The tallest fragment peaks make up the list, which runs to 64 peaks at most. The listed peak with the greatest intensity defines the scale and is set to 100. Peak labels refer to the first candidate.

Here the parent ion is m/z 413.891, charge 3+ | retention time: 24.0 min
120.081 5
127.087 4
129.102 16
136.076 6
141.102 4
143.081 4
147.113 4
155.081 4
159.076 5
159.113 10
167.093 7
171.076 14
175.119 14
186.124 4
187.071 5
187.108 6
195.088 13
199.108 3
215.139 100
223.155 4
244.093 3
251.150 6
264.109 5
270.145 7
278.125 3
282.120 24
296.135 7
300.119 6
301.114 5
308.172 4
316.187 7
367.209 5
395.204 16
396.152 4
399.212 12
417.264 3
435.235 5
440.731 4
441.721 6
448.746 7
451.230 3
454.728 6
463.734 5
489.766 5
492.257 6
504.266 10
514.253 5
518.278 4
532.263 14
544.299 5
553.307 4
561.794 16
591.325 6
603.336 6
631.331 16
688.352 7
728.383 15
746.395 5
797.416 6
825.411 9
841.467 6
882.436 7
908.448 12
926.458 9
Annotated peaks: 215.139 y(2) +PV, 316.187 y(3) +T, 746.395 y(7), 187.108 b(2) +VS, 631.331 b(6), 561.794 b(11)++, 435.235 y(4)-H2O, 492.257 y(5)-H2O, 591.325 y(6)-H2O, 728.383 y(7)-H2O, 841.467 y(8)-H2O, 489.766 y(9)-H2O++, 518.278 y(10)-H2O++, 504.266 b(10)-H2O++, 159.113 a(2), 603.336 a(6), 264.109 internal SGH-H2O, 278.125 internal GHT-H2O, 282.120 internal SGH, 296.135 internal GHT, 308.172 internal GHL, 395.204 internal SGHL
Proposed sequence: VSGHLHVGHTPV
Certainty: 0.99
Could also be: n/a
Modifications: none
Monoisotopic mass: 1238.6520 Da
Share of listed intensity explained: 51%
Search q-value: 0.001
From protein: Nidogen-2 (NID2, Q14112)
Residues: 536-547
Protein's organism: Homo sapiens
Termini: one end was not made by the enzyme
Residues the ladder does not order: V1-S2, G3-L5, V7-H9

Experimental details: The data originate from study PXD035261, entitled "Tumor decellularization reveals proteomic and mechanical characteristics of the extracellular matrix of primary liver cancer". Origin (species): Homo sapiens. The digest was prepared with trypsin. The instrument in this experiment was Orbitrap Fusion Lumos; ions were fragmented by HCD.